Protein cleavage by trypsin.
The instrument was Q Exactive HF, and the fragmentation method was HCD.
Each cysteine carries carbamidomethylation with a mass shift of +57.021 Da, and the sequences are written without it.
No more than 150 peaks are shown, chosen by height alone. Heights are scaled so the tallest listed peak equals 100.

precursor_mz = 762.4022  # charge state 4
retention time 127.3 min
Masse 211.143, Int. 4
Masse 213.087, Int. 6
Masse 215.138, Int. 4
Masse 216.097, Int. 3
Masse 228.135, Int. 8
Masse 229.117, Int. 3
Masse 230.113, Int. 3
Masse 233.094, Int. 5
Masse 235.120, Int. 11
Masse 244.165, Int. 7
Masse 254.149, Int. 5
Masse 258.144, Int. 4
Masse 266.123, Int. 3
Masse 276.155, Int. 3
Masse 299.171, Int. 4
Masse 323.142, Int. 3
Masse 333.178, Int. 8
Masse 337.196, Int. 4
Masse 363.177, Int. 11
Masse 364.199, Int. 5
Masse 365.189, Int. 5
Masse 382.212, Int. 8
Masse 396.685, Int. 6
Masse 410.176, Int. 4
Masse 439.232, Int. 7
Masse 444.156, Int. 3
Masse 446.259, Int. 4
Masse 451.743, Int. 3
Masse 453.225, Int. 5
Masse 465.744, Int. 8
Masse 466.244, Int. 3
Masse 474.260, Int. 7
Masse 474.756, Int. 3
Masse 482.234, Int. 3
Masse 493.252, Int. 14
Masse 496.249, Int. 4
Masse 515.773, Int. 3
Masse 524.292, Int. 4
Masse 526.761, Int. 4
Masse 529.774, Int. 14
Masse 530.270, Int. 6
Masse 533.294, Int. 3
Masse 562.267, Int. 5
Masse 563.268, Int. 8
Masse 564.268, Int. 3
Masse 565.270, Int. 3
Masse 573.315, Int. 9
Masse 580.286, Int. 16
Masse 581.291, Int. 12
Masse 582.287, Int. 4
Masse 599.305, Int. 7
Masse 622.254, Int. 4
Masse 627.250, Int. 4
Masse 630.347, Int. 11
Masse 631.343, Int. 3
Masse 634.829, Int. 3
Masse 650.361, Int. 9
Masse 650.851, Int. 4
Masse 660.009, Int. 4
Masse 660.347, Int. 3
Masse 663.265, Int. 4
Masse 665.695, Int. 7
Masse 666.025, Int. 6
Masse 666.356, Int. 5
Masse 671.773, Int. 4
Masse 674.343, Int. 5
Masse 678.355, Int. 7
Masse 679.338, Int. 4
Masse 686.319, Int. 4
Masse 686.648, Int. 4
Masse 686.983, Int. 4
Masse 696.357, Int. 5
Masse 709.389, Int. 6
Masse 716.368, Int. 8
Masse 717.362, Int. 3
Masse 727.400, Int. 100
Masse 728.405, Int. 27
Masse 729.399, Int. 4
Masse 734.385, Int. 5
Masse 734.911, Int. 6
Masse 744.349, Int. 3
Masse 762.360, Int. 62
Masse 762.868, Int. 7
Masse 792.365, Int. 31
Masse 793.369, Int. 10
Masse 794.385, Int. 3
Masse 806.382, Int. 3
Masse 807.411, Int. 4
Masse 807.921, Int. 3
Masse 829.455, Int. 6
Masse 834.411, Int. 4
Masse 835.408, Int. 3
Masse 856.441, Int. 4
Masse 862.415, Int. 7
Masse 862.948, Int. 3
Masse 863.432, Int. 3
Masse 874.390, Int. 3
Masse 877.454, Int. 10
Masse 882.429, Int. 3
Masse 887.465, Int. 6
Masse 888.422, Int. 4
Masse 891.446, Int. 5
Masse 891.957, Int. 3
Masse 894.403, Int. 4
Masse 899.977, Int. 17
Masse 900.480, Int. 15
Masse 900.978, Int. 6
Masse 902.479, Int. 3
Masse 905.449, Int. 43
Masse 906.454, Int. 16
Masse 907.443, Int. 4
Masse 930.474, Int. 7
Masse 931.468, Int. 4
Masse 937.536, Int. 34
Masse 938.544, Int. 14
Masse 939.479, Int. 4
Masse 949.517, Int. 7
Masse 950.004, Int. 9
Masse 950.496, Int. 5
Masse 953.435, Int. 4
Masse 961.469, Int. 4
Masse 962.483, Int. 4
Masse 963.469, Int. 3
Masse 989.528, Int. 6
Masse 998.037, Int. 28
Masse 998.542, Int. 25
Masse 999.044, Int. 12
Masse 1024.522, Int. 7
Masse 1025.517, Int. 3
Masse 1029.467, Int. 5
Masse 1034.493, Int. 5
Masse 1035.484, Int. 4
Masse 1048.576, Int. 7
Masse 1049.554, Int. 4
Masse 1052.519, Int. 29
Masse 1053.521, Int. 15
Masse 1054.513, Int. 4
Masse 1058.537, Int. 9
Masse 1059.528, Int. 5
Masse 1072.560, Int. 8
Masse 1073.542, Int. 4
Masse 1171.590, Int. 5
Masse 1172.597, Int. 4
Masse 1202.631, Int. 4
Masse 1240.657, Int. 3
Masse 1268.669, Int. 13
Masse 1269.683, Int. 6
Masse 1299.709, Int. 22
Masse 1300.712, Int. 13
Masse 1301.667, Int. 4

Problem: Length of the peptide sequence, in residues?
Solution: 29 residues in total.

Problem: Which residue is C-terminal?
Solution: K (lysine).

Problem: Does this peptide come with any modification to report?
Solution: The answer is no.

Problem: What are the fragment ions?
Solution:
y2 +EK	276.16
y3 +G	333.18
y4 +L	446.26
y5 +S	533.29
y6 +P	630.35
y7 +P	727.40
y7++	364.20
y9 +PI	937.54
y12 +PHQ	1299.71
y12++	650.36
y17++	899.98
y18++ +V	949.52
y19++ +P	998.04
y19+++	665.70
b3 +AVG	228.14
b4 +H	365.19
b5 +Q	493.25
b6 +S	580.29
b8 +PD	792.37
b8++	396.69
b9 +L	905.45
b9++	453.23
b10 +F	1052.52
b10++	526.76
b14++	717.36
y2-H2O	258.14
y7-H2O	709.39
y10-NH3	1048.58
y10-H2O++	524.29
y16-NH3++	862.95
y19-NH3++	989.53
y24-H2O++	1268.67
b9-NH3	888.42
a9	877.45
a10	1024.52
internal LP	211.14
internal PD	213.09
internal QS	216.10
internal DL	229.12
internal PH	235.12
internal PVG	254.15
internal HQ	266.12
internal PHQ	363.18
internal PVGQ	382.21
internal GHQS	410.18
internal PVGQN	496.25
internal PHQPI	573.32
internal PPSLGE	581.29
y19+++ isotope	666.03
y19+++ 2nd isotope	666.36
y7 isotope	728.41
b8 isotope	793.37
y17++ isotope	900.48
y17++ 2nd isotope	900.98
b9 isotope	906.45
y9 isotope	938.54
y19++ isotope	998.54
y19++ 2nd isotope	999.04
a10 isotope	1025.52
b10 isotope	1053.52
y12 isotope	1300.71

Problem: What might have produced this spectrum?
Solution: AVGHQSPDLFPVGQNSLPHQPIPPSLGEK
Match confidence: very high, 99%
Other contenders: none close

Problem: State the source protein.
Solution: Extracellular serine/threonine protein kinase CeFam20 (famk-1, Q9XTW2, Caenorhabditis elegans), residues 45 to 73.

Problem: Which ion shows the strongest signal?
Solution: The peak at m/z 727.400 is assigned to y7, which represents the last 7 residues (PPSLGEK), charge 1+.